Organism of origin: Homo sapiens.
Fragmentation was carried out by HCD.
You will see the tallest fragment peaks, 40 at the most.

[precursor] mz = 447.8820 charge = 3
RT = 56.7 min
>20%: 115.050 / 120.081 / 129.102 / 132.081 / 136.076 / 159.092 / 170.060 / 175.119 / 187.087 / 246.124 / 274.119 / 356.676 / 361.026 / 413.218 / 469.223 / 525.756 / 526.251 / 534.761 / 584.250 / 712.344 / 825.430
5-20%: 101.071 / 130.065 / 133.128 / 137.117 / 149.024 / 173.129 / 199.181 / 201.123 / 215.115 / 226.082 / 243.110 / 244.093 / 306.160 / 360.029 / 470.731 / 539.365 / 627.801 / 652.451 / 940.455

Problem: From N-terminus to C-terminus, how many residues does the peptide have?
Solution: Its length is 10 residues.

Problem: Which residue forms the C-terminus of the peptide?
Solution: R = arginine.

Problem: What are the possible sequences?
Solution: SWQDLKDYMR
Assignment confidence: 0.99

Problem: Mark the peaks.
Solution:
  175.119 y1
  306.160 y2
  469.223 y3
  584.250 y4
  712.344 y5
  356.676 y5^2
  825.430 y6
  413.218 y6^2
  940.455 y7
  470.731 y7^2
  534.761 y8^2
  627.801 y9^2
  274.119 b2
  525.756 y8-H2O^2
  526.251 y8-NH3^2
  246.124 a2
  244.093 internal QD
  101.071 immonium Q
  136.076 immonium Y
  159.092 immonium W

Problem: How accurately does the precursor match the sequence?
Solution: Calculation gives m/z 447.8801, hence an error of +4.4 ppm.

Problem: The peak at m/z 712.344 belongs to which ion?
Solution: m/z 712.344 is due to y5, that is, the last 5 residues (KDYMR), charge 1+.

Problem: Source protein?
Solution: Serine/arginine-rich splicing factor 4 (SRSF4, Q08170), residues 116 to 125.